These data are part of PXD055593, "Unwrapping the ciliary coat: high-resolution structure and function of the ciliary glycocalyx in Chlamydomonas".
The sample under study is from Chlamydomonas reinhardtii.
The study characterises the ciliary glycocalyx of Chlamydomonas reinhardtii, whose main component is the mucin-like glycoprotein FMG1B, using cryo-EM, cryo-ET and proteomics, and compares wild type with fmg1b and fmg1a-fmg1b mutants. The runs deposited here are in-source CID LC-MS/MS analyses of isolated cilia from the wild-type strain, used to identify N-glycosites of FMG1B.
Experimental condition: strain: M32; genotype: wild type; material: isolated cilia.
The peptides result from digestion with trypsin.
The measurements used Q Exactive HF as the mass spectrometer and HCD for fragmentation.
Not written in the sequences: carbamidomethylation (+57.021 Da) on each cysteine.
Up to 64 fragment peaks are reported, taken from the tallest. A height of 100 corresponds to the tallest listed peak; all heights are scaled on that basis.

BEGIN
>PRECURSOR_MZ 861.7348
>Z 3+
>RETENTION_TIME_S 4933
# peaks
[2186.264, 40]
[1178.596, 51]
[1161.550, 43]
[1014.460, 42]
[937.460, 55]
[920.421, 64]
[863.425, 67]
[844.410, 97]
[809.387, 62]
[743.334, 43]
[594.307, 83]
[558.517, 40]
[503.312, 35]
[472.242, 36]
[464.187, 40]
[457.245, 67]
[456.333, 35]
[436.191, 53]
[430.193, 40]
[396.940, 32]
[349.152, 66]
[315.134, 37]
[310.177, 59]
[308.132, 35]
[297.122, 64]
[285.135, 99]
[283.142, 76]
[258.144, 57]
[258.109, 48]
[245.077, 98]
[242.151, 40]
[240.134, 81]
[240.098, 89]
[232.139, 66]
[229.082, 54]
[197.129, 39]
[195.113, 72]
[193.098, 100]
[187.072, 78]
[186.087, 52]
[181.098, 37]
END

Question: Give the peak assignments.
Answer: 310.177 = y2 +YK; 457.245 = y3 +F; 594.307 = y4 +H; 809.387 = y6 +SQ; 937.460 = y7 +Q; 1178.596 = y9 +QL; 229.082 = b2 +(ac)-AD; 308.132 = b5(2+) +EKE; 743.334 = b6 +Q; 436.191 = b7(2+) +Q; 920.421 = y7-NH3; 1161.550 = y9-NH3; 349.152 = int. QGY

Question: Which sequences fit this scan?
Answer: (ac)-ADEKEQQGEQGYQLQSQHFYK
Certainty: secure, 99%
Other contenders: -